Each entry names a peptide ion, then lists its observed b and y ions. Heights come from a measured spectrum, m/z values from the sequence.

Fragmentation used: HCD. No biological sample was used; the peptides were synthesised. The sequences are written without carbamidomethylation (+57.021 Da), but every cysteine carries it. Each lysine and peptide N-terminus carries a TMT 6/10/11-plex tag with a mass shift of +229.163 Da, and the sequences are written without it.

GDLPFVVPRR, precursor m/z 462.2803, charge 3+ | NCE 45
ion 175.12: 430 y(1)
ion 214.64: 40 y(3)++
ion 264.17: 20 y(4)++
ion 287.19: 30 b(1)
ion 387.24: 10 y(6)++
ion 402.22: 1000 b(2)
ion 428.27: 130 y(3)
ion 435.77: 60 y(7)++
ion 492.31: 10 y(8)++
ion 515.30: 730 b(3)
ion 527.34: 40 y(4)
ion 612.36: 100 b(4)
ion 626.41: 30 y(5)
ion 759.42: 120 b(5)
ion 773.48: 20 y(6)
ion 870.53: 20 y(7)

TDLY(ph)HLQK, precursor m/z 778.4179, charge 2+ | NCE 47
ion 331.22: 150 b(1)
ion 376.28: 370 y(1)
ion 446.24: 1000 b(2)
ion 504.33: 260 y(2)
ion 559.33: 350 b(3)
ion 617.42: 180 y(3)
ion 754.48: 70 y(4)
ion 802.36: 200 b(4)
ion 939.42: 80 b(5)

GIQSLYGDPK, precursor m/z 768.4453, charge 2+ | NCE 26
ion 287.19: 20 b(1)
ion 376.28: 20 y(1)
ion 400.28: 50 b(2)
ion 473.33: 1000 y(2)
ion 528.33: 50 b(3)
ion 615.37: 40 b(4)
ion 645.38: 30 y(4)
ion 728.45: 60 b(5)
ion 808.44: 40 y(5)
ion 891.51: 40 b(6)
ion 921.52: 10 y(6)
ion 948.54: 10 b(7)
ion 1008.56: 20 y(7)
ion 1063.56: 620 b(8)
ion 1136.61: 20 y(8)

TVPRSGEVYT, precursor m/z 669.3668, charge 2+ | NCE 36
ion 120.07: 80 y(1)
ion 283.13: 320 y(2)
ion 331.22: 340 b(1)
ion 385.74: 50 b(5)++
ion 414.25: 50 b(6)++
ion 430.29: 530 b(2)
ion 478.77: 1000 b(7)++
ion 511.24: 20 y(4)
ion 528.31: 310 b(8)++
ion 609.84: 470 b(9)++
ion 908.45: 170 y(8)
ion 956.54: 140 b(7)
ion 1007.52: 100 y(9)
ion 1055.60: 70 b(8)

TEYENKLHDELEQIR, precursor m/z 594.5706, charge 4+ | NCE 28
ion 491.94: 333 b(8)+++
ion 520.26: 333 y(8)++
ion 530.28: 667 b(9)+++
ion 573.30: 667 b(10)+++
ion 612.34: 667 b(6)++
ion 668.88: 1000 b(7)++
ion 902.46: 333 y(7)

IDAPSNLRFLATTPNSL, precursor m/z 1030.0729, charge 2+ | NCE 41
ion 132.10: 20 y(1)
ion 219.13: 40 y(2)
ion 333.18: 30 y(3)
ion 343.25: 250 b(1)
ion 430.23: 140 y(4)
ion 458.28: 1000 b(2)
ion 529.32: 280 b(3)
ion 531.28: 30 y(5)
ion 548.82: 70 b(8)++
ion 626.37: 20 b(4)
ion 678.90: 20 b(10)++
ion 713.40: 80 b(5)
ion 714.41: 30 b(11)++
ion 764.94: 20 b(12)++
ion 827.45: 170 b(6)
ion 921.01: 10 b(15)++
ion 940.53: 50 b(7)
ion 1119.62: 20 y(10)
ion 1232.70: 10 y(11)
ion 1243.70: 20 b(9)
ion 1346.74: 10 y(12)
ion 1530.83: 50 y(14)
ion 1601.86: 110 y(15)
ion 1716.89: 20 y(16)

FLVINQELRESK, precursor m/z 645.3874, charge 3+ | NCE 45
ion 374.73: 30 y(4)++
ion 376.28: 180 y(1)
ion 377.24: 780 b(1)
ion 431.27: 210 y(5)++
ion 463.31: 360 y(2)
ion 490.32: 960 b(2)
ion 495.79: 10 y(6)++
ion 559.82: 20 y(7)++
ion 589.39: 1000 b(3)
ion 592.35: 310 y(3)
ion 616.84: 30 y(8)++
ion 671.91: 20 b(9)++
ion 673.39: 50 y(9)++
ion 702.48: 320 b(4)
ion 722.92: 70 y(10)++
ion 748.45: 20 y(4)
ion 779.46: 70 y(11)++
ion 816.52: 190 b(5)
ion 861.54: 50 y(5)
ion 944.58: 60 b(6)
ion 990.58: 30 y(6)
ion 1073.62: 50 b(7)
ion 1118.64: 30 y(7)
ion 1186.70: 20 b(8)
ion 1232.68: 80 y(8)
ion 1345.76: 90 y(9)
ion 1444.83: 40 y(10)
ion 1557.92: 10 y(11)

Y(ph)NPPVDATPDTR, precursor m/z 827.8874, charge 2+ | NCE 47
ion 175.12: 230 y(1)
ion 276.17: 1000 y(2)
ion 391.19: 20 y(3)
ion 473.20: 210 b(1)
ion 488.25: 60 y(4)
ion 587.24: 330 b(2)
ion 589.29: 10 y(5)
ion 660.33: 120 y(6)
ion 684.30: 60 b(3)
ion 775.36: 20 y(7)
ion 971.48: 20 y(9)
ion 995.44: 30 b(6)
ion 1068.53: 30 y(10)

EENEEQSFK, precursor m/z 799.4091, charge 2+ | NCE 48
ion 359.21: 1000 b(1)
ion 376.28: 500 y(1)
ion 488.26: 600 b(2)
ion 523.34: 210 y(2)
ion 602.30: 460 b(3)
ion 610.38: 170 y(3)
ion 731.34: 380 b(4)
ion 738.43: 50 y(4)
ion 860.38: 210 b(5)
ion 988.44: 70 b(6)